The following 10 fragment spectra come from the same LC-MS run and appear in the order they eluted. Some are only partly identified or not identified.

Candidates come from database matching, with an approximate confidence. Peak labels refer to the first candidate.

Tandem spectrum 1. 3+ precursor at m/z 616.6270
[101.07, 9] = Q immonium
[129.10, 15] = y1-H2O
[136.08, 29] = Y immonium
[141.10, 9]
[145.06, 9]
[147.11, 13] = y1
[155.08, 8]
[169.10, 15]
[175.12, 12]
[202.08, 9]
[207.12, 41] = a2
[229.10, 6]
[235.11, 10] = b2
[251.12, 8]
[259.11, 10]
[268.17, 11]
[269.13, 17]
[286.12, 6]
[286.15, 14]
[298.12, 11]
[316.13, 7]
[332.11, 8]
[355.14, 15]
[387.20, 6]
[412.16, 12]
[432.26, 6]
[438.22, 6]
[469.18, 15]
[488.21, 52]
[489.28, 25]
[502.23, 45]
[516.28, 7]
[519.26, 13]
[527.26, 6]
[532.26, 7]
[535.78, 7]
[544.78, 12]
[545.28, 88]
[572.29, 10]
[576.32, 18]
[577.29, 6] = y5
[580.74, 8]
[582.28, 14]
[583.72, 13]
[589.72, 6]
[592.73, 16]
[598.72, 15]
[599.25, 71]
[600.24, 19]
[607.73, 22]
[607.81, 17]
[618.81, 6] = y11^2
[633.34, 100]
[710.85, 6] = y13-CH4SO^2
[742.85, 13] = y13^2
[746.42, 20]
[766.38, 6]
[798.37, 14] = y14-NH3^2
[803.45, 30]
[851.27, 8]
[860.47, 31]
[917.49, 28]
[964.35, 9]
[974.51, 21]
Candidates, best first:
1) AYQTM(+15.99)SSDEIKTEAEK selected as M+1 (60%)
Precursor neutral mass: 1846.859 Da (M+1 peak)

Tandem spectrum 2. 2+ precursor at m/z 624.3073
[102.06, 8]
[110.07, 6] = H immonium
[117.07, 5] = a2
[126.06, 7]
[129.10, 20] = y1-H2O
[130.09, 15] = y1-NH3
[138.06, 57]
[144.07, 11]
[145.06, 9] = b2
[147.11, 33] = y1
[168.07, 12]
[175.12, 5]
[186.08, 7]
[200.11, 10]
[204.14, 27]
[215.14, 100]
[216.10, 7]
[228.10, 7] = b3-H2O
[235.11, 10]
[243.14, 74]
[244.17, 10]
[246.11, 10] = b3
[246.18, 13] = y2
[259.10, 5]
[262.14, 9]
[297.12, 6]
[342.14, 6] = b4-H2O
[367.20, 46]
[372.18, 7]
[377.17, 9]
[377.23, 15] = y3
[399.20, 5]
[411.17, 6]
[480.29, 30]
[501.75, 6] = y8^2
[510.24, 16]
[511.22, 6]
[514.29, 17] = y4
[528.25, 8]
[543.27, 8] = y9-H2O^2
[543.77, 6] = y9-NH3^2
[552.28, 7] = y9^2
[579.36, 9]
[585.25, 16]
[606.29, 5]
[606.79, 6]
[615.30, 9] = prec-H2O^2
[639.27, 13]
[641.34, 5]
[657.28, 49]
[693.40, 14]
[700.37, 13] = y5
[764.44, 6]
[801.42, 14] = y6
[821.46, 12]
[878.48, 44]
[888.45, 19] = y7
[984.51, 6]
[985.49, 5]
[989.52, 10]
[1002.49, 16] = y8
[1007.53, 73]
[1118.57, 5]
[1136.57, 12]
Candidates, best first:
1) SGTNSTWHMVK (99%)
Precursor mass error: +18.9 ppm
Intensity explained: 24%
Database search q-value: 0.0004
Precursor neutral mass: 1246.600 Da

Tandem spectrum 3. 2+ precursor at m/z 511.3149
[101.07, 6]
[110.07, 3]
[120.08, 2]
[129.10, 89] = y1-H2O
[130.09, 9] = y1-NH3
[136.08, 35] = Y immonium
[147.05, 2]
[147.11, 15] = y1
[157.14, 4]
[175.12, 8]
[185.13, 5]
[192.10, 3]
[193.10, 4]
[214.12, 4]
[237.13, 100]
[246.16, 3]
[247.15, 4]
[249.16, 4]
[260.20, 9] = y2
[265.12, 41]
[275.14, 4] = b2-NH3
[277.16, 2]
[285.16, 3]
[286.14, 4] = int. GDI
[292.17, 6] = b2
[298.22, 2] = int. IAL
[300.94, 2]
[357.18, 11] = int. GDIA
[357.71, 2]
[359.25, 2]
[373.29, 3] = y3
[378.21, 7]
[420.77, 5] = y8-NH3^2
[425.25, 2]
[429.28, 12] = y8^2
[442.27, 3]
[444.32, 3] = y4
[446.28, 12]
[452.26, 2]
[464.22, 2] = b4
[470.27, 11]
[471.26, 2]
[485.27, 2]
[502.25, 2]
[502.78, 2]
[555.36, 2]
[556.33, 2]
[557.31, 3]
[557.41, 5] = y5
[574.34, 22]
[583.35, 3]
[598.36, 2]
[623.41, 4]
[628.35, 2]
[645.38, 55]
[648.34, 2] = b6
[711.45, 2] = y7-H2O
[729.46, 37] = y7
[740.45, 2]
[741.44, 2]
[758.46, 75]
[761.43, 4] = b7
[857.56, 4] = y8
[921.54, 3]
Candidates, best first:
1) YKGDIALLK selected as M+1 (99%)
Intensity explained: 38%
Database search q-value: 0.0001
Precursor neutral mass: 1020.615 Da (M+1 peak)

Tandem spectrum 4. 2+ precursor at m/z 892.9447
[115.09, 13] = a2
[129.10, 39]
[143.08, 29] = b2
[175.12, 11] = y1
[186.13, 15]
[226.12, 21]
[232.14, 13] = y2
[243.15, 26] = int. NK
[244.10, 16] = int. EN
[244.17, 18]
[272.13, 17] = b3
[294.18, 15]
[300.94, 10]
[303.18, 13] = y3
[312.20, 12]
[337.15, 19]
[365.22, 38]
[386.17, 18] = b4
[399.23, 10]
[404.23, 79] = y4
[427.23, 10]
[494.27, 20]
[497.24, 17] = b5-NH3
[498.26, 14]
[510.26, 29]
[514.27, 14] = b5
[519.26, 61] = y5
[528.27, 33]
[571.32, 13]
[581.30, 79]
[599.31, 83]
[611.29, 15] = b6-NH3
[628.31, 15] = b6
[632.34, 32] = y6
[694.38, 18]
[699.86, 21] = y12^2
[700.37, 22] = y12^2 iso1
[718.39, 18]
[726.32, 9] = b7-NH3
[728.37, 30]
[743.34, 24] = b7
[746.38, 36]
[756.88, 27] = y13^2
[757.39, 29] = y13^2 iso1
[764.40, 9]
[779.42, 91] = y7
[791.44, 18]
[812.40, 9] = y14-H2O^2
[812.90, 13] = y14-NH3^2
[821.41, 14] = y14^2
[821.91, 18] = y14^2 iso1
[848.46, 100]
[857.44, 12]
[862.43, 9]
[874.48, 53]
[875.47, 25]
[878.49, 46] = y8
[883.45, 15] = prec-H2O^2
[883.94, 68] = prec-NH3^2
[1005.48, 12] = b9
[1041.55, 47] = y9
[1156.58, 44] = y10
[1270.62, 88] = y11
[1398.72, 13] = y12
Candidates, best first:
1) AAENKNDYVFIDTAGR selected as M+1 (99%)
Intensity explained: 55%
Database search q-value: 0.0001
Precursor neutral mass: 1783.875 Da (M+1 peak)

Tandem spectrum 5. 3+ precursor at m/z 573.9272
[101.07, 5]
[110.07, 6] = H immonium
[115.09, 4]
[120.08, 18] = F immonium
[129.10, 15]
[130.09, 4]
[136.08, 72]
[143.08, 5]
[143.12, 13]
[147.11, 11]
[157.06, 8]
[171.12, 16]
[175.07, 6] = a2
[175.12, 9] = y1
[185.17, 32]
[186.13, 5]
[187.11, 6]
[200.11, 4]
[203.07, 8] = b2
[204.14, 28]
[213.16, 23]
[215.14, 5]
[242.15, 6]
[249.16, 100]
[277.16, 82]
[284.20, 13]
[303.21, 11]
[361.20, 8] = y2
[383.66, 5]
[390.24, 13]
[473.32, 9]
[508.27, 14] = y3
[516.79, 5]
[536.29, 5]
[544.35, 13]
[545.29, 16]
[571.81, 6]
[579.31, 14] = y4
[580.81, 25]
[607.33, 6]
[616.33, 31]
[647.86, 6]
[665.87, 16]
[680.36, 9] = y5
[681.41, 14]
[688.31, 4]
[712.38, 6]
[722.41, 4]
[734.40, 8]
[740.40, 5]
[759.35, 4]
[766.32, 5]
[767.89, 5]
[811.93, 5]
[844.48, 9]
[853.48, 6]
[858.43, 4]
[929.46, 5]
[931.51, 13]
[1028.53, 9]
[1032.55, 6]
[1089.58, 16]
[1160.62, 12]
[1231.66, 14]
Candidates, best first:
1) SDPTHDAEDATAFWR selected as M+1 (90%)
Intensity explained: 11%
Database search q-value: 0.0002
Precursor neutral mass: 1718.760 Da (M+1 peak)

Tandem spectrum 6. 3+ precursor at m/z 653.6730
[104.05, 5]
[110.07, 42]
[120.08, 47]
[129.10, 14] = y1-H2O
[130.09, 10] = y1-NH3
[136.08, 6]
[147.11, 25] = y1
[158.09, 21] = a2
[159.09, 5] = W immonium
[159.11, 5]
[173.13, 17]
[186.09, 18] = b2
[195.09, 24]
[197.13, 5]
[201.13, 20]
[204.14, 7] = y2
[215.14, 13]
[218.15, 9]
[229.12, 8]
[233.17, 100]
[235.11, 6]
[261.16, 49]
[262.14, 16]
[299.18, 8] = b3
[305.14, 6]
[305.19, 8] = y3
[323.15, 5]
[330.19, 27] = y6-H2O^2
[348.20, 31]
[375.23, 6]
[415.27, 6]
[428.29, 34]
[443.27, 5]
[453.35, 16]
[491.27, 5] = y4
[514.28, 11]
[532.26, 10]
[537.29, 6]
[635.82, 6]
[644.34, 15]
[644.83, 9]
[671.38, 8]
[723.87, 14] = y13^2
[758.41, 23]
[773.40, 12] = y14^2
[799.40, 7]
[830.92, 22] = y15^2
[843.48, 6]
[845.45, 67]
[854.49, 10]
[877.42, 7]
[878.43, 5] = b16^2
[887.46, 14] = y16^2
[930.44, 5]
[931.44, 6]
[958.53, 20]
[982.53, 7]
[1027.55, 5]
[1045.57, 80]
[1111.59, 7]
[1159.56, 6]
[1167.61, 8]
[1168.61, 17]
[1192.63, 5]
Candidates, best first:
1) NALDVGSRPWGESVWTGK (90%)
Precursor mass error: +16.6 ppm
Intensity explained: 21%
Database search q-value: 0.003
Precursor neutral mass: 1957.997 Da

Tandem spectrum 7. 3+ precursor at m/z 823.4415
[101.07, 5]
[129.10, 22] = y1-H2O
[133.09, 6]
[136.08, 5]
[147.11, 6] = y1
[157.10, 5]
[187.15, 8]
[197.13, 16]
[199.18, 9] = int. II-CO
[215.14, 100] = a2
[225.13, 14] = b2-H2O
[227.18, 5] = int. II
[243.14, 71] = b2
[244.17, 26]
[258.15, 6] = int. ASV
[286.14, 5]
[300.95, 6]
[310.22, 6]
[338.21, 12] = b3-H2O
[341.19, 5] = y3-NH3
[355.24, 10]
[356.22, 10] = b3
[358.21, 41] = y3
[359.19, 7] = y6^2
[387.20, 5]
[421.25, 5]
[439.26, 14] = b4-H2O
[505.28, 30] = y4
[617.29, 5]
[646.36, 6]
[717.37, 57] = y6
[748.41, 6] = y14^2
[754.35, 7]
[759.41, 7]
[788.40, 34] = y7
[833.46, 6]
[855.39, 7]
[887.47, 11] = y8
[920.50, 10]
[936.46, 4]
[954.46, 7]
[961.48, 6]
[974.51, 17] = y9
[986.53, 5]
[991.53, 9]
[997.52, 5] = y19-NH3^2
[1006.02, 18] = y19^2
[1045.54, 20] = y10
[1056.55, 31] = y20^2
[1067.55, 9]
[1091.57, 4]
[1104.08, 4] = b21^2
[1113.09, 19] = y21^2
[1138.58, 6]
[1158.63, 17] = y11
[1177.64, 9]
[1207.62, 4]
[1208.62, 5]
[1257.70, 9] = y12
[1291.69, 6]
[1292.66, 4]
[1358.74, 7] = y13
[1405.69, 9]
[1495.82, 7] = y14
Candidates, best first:
1) EIITGDTEIHTVLASVAPDFPNK selected as M+1 (99%)
Intensity explained: 72%
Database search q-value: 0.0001
Precursor neutral mass: 2467.303 Da (M+1 peak)

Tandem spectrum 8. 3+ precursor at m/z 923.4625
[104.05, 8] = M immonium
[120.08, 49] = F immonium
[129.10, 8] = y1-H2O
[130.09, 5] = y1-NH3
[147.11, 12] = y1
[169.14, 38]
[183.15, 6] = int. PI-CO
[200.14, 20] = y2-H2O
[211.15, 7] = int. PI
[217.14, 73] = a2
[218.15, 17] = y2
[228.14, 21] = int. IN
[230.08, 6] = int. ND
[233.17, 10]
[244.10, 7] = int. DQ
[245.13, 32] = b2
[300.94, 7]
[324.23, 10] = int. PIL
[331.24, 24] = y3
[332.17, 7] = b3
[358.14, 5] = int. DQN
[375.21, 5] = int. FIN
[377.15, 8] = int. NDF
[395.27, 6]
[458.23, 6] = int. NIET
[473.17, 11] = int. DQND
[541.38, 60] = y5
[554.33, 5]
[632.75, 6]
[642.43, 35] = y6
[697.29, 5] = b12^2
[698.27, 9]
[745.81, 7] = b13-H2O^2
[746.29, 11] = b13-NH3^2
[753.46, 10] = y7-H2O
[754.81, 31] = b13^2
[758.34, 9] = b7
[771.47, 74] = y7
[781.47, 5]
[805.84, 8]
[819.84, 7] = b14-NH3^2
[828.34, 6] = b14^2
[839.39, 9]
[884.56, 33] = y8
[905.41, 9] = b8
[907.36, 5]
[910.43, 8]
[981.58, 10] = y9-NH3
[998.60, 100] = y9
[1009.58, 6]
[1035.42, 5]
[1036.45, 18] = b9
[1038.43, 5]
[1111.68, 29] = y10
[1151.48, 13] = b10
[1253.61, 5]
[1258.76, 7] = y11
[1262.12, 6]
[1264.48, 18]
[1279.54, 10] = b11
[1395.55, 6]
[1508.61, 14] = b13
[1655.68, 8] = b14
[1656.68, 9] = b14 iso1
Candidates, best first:
1) IMSSAMHFMDQNDFINIETPILAK selected as M+2 (99%)
Intensity explained: 83%
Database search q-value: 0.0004
Precursor neutral mass: 2767.366 Da (M+2 peak)

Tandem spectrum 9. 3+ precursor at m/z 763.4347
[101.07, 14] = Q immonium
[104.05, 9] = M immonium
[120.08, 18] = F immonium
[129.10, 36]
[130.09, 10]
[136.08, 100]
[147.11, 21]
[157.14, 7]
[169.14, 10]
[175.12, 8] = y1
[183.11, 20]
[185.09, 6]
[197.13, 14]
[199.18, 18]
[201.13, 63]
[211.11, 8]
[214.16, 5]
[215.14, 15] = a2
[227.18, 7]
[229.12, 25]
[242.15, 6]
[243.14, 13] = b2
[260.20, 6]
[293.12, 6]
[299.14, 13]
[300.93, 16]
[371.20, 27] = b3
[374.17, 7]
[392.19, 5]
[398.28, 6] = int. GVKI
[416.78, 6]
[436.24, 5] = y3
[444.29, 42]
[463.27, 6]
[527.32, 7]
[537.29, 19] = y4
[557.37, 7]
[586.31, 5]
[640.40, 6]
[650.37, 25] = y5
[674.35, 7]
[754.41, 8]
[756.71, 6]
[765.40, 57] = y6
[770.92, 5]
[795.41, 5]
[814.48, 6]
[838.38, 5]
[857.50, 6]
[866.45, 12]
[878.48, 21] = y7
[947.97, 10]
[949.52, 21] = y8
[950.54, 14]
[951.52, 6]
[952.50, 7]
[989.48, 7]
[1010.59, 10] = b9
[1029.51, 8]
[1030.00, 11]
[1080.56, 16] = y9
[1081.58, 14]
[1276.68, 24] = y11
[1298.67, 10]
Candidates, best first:
1) LEQLEGVKIPVMAIDITNFR selected as M+2 (99%)
Intensity explained: 33%
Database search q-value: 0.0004
Precursor neutral mass: 2287.282 Da (M+2 peak)

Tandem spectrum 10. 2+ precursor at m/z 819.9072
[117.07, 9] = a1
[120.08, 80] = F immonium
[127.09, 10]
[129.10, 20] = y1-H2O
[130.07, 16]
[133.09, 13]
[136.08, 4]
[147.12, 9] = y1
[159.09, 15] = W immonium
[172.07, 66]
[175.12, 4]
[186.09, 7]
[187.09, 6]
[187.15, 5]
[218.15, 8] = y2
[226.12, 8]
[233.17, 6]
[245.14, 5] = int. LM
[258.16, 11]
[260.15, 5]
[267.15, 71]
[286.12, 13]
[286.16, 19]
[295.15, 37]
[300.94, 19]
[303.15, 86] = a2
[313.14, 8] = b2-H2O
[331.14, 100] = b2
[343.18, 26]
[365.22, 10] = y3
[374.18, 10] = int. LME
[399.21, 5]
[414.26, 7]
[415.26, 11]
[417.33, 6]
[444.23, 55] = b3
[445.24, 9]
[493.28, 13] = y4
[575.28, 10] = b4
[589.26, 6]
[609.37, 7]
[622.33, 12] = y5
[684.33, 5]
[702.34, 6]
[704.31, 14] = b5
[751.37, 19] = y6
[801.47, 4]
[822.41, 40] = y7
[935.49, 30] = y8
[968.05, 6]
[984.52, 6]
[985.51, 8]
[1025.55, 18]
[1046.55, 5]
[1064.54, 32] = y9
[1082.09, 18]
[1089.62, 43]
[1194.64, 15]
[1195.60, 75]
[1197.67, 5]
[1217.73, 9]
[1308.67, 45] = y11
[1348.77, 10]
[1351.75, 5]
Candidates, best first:
1) (+57.02)-SWLMELAEEQFAK (65%)
Precursor neutral mass: 1637.800 Da

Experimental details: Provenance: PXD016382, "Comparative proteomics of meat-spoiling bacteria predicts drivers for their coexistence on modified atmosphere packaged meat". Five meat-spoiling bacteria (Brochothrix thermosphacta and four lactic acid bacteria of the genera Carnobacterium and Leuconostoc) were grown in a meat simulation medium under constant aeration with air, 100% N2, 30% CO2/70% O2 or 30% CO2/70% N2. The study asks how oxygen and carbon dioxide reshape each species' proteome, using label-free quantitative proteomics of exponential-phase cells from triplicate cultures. Conditions of this sample: material: bacterial cells; medium: meat simulation medium; time: exponential growth phase. The proteins underwent trypsin digestion. Measured on Q Exactive HF-X (HCD).